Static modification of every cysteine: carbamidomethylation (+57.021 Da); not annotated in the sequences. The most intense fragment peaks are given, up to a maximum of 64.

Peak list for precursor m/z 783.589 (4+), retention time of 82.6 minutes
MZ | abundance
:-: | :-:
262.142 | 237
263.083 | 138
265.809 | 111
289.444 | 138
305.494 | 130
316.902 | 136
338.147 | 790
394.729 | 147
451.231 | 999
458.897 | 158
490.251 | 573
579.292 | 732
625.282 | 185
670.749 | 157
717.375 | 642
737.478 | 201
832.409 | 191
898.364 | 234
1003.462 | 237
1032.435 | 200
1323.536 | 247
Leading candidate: MNHLEYEDQYKDDNFGEGNDGGILDDK, probability 90%
PTMs: none; Bond coverage: 8 of 26; Protein: Double-strand-break repair protein rad21 homolog (Rad21, Q61550); Residues whose order the peaks leave open: M1-E5, Y6-Y10, K11-N14, F15-E17, G18-N19, G21-I23, L24-D25, D26-K27
Ion assignments: 262.142 is y2 | 490.251 is y4 | 625.282 is b5 | 717.375 is y7 | 832.409 is y8 | 898.364 is b14++ | 1003.462 is y10 | 1323.536 is b10

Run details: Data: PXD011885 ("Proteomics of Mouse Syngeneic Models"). Species of origin: Mus musculus. Sample conditions: strain: A20; tumor type: B cell lymphoma; extract: membrane-enriched fraction. The peptides result from digestion with trypsin. Acquired on Q Exactive with HCD.